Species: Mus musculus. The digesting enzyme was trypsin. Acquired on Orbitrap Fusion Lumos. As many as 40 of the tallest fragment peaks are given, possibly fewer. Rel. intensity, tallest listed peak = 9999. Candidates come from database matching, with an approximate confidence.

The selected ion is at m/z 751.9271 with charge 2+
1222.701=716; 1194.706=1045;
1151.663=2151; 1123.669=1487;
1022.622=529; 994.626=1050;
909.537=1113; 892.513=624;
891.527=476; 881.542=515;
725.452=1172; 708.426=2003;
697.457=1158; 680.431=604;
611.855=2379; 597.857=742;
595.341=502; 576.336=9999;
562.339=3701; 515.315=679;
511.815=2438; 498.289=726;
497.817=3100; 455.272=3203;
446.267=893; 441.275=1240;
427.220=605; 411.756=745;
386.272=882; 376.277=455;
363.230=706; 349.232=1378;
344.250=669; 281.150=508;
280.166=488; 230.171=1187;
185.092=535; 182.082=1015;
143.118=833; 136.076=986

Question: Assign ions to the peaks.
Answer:
182.082	y1+ +Y
281.150	y2+ +V
386.272	b1+ +(tmt)-R
515.315	b2+ +E
725.452	b4+ +PL
411.756	b5++ +P
909.537	b6+ +S
455.272	b6++
1022.622	b7+ +L
511.815	b7++
1151.663	b8+ +E
576.336	b8++
1222.701	b9+ +A
611.855	b9++
498.289	b2-NH3+
595.341	b3-NH3+
708.426	b4-NH3+
891.527	b6-H2O+
892.513	b6-NH3+
446.267	b6-H2O++
697.457	a4+
881.542	a6+
994.626	a7+
1123.669	a8+
1194.706	a9+
185.092	int PS
427.220	int PSLE
136.076	imm. Y
230.171	whole tag

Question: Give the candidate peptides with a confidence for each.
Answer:
1. (tmt)-REPLPSLEAVY	near certain

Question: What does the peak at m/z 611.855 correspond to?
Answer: m/z 611.855 represents b9++, namely the first 9 residues (REPLPSLEA), charge 2+.